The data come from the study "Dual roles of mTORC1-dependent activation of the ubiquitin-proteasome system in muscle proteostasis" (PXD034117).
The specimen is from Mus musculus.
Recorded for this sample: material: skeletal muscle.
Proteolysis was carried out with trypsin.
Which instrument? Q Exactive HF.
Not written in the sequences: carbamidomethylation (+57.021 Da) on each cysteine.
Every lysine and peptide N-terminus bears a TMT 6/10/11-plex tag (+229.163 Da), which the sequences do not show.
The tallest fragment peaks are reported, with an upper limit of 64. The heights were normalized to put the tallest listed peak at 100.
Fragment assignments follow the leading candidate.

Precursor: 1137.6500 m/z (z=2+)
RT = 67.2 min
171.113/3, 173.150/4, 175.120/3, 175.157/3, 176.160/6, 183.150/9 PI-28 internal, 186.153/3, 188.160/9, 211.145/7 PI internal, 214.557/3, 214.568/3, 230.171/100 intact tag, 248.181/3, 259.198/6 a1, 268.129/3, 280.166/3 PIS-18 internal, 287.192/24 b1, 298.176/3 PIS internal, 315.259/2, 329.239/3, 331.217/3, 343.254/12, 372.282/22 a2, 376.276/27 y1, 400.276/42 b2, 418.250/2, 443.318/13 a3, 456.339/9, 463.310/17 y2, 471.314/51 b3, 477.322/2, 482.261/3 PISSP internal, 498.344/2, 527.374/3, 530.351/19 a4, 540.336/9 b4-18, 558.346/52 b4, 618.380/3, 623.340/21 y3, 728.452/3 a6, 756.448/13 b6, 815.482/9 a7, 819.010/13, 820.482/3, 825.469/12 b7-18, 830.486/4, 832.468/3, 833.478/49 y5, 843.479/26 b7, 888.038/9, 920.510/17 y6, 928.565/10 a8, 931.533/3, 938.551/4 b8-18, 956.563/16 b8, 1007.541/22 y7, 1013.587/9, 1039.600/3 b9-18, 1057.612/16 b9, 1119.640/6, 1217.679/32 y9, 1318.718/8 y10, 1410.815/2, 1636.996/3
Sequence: GLASPTSITPISSPLCSK (99%)
Mods: only the fixed ones
Elemental formula: C94[13C]8H174N22[15N]2O31S
Precursor mass error: +6.5 ppm
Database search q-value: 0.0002
Observed mass: 2273.285 Da